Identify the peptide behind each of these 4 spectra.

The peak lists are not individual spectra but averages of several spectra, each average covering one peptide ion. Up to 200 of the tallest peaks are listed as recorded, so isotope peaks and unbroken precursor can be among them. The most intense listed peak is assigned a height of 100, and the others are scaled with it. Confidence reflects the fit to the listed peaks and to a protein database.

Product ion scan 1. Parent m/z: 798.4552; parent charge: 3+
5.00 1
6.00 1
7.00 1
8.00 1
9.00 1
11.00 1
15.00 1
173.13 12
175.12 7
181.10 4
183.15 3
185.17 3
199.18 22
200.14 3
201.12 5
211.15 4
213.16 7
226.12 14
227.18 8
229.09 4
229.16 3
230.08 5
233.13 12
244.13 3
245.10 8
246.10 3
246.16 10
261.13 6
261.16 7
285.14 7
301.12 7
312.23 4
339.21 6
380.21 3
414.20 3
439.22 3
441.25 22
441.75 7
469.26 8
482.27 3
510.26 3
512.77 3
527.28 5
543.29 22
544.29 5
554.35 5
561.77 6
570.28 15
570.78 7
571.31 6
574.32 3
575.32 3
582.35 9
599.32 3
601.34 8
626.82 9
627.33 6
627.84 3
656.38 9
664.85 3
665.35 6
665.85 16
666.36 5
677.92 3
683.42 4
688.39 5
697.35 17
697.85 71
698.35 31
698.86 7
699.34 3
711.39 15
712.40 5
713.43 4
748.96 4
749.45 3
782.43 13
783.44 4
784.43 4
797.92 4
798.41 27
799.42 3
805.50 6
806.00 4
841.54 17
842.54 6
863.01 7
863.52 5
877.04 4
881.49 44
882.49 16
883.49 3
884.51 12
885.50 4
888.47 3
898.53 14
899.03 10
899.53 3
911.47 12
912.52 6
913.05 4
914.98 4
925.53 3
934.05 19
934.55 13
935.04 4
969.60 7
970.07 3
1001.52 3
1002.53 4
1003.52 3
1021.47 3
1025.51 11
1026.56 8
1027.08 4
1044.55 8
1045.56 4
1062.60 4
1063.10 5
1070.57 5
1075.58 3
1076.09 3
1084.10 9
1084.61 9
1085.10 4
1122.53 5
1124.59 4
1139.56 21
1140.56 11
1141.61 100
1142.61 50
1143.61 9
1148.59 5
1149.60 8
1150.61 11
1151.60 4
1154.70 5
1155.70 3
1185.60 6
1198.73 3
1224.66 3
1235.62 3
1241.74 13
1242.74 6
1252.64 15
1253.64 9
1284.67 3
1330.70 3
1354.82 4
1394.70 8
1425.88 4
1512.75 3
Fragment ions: 175.12 (y1 +R); 246.16 (y2 +A); 841.54 (y7); 1154.70 (y10 +GQK); 1241.74 (y11 +S); 1354.82 (y12 +I); 677.92 (y12(2+)); 1425.88 (y13 +A); 713.43 (y13(2+)); 748.96 (y14(2+) +A); 805.50 (y15(2+) +L); 863.01 (y16(2+) +D); 898.53 (y17(2+) +A); 934.05 (y18(2+) +A); 1084.10 (y21(2+) +DNA); 227.18 (b2 +LL); 527.28 (b5 +DNA); 925.53 (y18-17(2+)); 1075.58 (y21-17(2+)); 439.22 (b4-17); 510.26 (b5-17); 199.18 (a2); 301.12 (int. DNA); 414.20 (int. LDNA); 749.45 (y14(2+) M+1); 806.00 (y15(2+) M+1); 842.54 (y7 M+1); 863.52 (y16(2+) M+1); 899.03 (y17(2+) M+1); 899.53 (y17(2+) M+2); 934.55 (y18(2+) M+1); 935.04 (y18(2+) M+2); 1076.09 (y21-17(2+) M+1); 1084.61 (y21(2+) M+1); 1085.10 (y21(2+) M+2); 1155.70 (y10 M+1); 1242.74 (y11 M+1)
Peptide: LLDNAAADLAAISGQKPLITK(+43.01)AR, probability 0.98
Taxon: Escherichia coli

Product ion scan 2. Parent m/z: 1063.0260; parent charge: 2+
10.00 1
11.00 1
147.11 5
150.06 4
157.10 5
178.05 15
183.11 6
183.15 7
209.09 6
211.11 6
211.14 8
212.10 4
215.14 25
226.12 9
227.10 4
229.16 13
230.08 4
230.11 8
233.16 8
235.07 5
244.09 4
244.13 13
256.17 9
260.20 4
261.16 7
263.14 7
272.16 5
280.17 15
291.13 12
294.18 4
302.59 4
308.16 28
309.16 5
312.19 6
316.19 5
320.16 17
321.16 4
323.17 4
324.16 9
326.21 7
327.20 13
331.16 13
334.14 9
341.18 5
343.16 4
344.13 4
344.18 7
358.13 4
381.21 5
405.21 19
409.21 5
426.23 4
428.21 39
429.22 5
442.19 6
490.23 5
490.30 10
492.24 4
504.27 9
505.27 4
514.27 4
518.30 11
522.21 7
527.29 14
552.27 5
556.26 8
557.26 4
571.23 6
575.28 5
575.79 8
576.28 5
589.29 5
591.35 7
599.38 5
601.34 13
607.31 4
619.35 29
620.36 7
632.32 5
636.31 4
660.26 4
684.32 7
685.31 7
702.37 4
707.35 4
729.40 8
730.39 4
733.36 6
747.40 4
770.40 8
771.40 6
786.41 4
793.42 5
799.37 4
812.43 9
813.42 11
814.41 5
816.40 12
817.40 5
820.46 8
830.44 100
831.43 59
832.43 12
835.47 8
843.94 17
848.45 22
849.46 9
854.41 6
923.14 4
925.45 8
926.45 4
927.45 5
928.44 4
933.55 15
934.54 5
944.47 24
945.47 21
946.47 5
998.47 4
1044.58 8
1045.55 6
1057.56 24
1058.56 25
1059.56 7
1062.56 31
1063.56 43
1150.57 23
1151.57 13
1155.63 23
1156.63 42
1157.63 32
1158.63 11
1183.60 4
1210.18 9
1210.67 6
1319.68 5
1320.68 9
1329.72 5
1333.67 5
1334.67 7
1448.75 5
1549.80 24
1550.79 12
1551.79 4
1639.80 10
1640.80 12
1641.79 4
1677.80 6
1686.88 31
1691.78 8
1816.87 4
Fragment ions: 147.11 (y1 +K); 260.20 (y2 +L); 504.27 (y4 +DE); 632.32 (y5 +Q); 733.36 (y6 +T); 830.44 (y7 +P); 944.47 (y8 +N); 1057.56 (y9 +L); 1156.63 (y10 +V); 1319.68 (y11 +Y); 157.10 (b2 +VG); 320.16 (b3 +Y); 812.43 (y7-18); 927.45 (y8-17); 327.20 (int. VLN); 343.16 (int. IND); 426.23 (int. LNPT); 442.19 (int. PTQD); 522.21 (int. DQ(+15.99)YV); 684.32 (int. PTQDEL); 321.16 (b3 M+1); 505.27 (y4 M+1); 831.43 (y7 M+1); 832.43 (y7 M+2); 928.44 (y8-17 M+1); 945.47 (y8 M+1); 946.47 (y8 M+2); 1058.56 (y9 M+1); 1059.56 (y9 M+2); 1157.63 (y10 M+1); 1158.63 (y10 M+2)
Peptide: VGYINDQ(+15.99)YVLNPTQDELK, probability 0.99
Taxon: Escherichia coli

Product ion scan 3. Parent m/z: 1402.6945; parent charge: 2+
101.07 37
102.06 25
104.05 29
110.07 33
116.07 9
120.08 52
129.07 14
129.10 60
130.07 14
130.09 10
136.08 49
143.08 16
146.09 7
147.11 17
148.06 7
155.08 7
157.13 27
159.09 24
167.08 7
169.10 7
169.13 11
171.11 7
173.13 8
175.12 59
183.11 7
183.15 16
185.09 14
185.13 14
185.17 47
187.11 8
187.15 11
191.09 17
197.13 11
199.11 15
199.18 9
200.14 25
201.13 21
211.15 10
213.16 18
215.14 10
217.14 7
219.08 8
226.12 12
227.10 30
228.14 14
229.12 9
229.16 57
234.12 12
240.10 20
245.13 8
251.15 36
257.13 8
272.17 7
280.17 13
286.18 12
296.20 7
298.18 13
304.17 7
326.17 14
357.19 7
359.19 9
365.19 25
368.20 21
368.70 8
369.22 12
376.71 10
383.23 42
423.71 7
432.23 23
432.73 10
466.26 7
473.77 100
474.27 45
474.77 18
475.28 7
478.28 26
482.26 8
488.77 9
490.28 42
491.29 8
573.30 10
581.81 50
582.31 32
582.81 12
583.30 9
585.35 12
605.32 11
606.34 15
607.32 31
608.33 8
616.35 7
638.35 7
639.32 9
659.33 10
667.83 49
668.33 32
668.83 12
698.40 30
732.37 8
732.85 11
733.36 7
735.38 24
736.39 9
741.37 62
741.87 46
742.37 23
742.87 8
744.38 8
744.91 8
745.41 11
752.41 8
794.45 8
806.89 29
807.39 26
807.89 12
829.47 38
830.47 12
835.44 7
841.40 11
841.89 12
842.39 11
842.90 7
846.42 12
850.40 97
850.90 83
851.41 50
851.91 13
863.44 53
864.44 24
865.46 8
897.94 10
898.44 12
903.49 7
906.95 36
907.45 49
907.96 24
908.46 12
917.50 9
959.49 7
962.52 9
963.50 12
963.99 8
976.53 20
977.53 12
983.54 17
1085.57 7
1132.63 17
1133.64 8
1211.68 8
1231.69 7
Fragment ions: 175.12 (y1 +R); 490.28 (y4 +AML); 667.83 (y12(2+)); 741.37 (y13(2+) +F); 251.15 (b2 +LH); 365.19 (b3 +N); 478.28 (b4 +I); 607.32 (b5 +E); 735.38 (b6 +Q); 863.44 (b7 +Q); 976.53 (b8 +L); 744.38 (y6-17); 732.85 (y13-17(2+)); 959.49 (b8-17); 835.44 (a7); 101.07 (immonium Q); 102.06 (immonium E); 104.05 (immonium M); 110.07 (immonium H); 120.08 (immonium F); 491.29 (y4 M+1); 608.33 (b5 M+1); 668.33 (y12(2+) M+1); 668.83 (y12(2+) M+2); 733.36 (y13-17(2+) M+1); 736.39 (b6 M+1); 741.87 (y13(2+) M+1); 742.37 (y13(2+) M+2); 742.87 (y13(2+) M+3); 864.44 (b7 M+1); 865.46 (b7 M+2); 977.53 (b8 M+1)
Peptide: LHNIEQQLLSM(+15.99)FGDTDGKRDAMLR, probability 0.99
Taxon: Escherichia coli

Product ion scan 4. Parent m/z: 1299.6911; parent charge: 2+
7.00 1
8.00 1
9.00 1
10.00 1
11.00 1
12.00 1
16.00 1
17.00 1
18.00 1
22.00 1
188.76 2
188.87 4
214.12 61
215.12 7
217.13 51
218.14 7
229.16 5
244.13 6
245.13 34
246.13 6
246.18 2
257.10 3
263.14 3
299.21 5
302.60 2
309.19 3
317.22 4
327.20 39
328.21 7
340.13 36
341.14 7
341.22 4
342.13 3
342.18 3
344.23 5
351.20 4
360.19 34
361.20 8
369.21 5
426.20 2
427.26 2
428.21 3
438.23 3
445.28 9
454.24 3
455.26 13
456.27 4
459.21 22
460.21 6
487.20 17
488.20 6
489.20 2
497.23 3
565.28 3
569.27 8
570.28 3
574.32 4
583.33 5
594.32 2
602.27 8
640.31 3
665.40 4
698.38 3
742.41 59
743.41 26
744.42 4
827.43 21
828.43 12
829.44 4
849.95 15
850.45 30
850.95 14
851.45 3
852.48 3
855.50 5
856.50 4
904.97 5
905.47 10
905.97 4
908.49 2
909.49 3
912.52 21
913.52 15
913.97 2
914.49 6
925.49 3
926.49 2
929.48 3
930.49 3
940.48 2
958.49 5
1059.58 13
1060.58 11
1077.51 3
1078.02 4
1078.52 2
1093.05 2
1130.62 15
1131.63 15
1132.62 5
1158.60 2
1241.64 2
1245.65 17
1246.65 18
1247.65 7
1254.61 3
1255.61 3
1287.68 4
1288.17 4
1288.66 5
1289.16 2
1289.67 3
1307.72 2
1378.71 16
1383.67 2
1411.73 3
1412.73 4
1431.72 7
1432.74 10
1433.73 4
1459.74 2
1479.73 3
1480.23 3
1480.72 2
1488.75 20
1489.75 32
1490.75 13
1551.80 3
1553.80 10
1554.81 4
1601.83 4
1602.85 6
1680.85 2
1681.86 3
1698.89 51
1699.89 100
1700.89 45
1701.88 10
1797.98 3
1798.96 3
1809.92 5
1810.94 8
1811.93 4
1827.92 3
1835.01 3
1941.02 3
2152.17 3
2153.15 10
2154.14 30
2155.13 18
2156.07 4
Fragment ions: 246.18 (y2 +VK); 317.22 (y3 +A); 445.28 (y5 +GA); 574.32 (y6 +E); 742.41 (y8 +PA); 855.50 (y9 +L); 912.52 (y10 +G); 1059.58 (y11 +F); 1130.62 (y12 +A); 1245.65 (y13 +D); 1431.72 (y14 +W); 1488.75 (y15 +G); 1601.83 (y16 +I); 1698.89 (y17 +P); 849.95 (y17(2+)); 913.97 (y18(2+) +Q); 2153.15 (y21 +NVL); 2154.14 (b20); 229.16 (y2-17); 299.21 (y3-18); 1681.86 (y17-17); 1809.92 (y18-17); 904.97 (y18-18(2+)); 905.47 (y18-17(2+)); 327.20 (int. NVL); 341.22 (int. VLQ); 426.20 (int. PAEGA); 454.24 (int. PIGW); 455.26 (int. NVLQ); 497.23 (int. PAEGAA); 569.27 (int. PIGWD); 640.31 (int. PIGWDA); 328.21 (int. NVL M+1); 456.27 (int. NVLQ M+1); 570.28 (int. PIGWD M+1); 743.41 (y8 M+1); 744.42 (y8 M+2); 856.50 (y9 M+1); 905.97 (y18-17(2+) M+1); 913.52 (y10 M+1); 1060.58 (y11 M+1); 1131.63 (y12 M+1); 1132.62 (y12 M+2); 1246.65 (y13 M+1); 1247.65 (y13 M+2); 1432.74 (y14 M+1); 1433.73 (y14 M+2); 1489.75 (y15 M+1); 1490.75 (y15 M+2); 1602.85 (y16 M+1); 1699.89 (y17 M+1); 1700.89 (y17 M+2); 1701.88 (y17 M+3); 1810.94 (y18-17 M+1); 1811.93 (y18-17 M+2); 2155.13 (b20 M+1)
Peptide: M(+15.99)LGKNVLQPIGWDAFGLPAEGAAVK, probability 0.99
Taxon: Escherichia coli

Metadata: In terms of species, the sample is from Escherichia coli. Fragmentation was carried out by HCD.